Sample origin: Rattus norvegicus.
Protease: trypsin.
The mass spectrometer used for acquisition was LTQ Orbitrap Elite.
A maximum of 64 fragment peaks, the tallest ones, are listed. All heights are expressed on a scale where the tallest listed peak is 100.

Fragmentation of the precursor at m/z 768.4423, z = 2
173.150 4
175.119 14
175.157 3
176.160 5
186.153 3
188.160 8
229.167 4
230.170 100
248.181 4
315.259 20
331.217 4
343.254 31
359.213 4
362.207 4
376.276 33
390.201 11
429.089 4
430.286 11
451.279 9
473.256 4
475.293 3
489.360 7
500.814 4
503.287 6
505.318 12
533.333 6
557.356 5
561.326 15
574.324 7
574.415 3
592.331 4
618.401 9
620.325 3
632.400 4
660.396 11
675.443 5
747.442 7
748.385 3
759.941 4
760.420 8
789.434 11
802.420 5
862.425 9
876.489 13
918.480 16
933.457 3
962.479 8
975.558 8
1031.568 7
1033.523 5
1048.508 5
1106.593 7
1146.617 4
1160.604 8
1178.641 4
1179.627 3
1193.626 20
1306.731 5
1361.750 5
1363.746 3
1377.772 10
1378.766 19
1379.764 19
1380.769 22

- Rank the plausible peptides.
  (+229.16)-ISMVEELEK(+229.16)
Estimated probability: 99%
Runners-up: none close

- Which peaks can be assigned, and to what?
  y_1 at 376.276 | y_2 at 505.318 | y_3 at 618.401 | y_4 at 747.442 | y_5 at 876.489 | y_6 at 975.558 | y_7 at 1106.593 | y_8 at 1193.626 | b_1 at 343.254 | b_2 at 430.286 | b_3 at 561.326 | b_4 at 660.396 | b_5 at 789.434 | b_6 at 918.480 | b_7 at 1031.568 | b_8 at 1160.604 | a_1 at 315.259 | a_3 at 533.333 | a_4 at 632.400 | tag ion at 230.170

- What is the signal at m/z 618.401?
  At m/z 618.401: y_3, corresponding to the last 3 residues (LEK), charge 1+.

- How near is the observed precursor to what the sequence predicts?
  The mass error is +1.2 ppm, as the calculated m/z is 768.4414.

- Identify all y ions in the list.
  y1, y2, y3, y4, y5, y6, y7 and y8.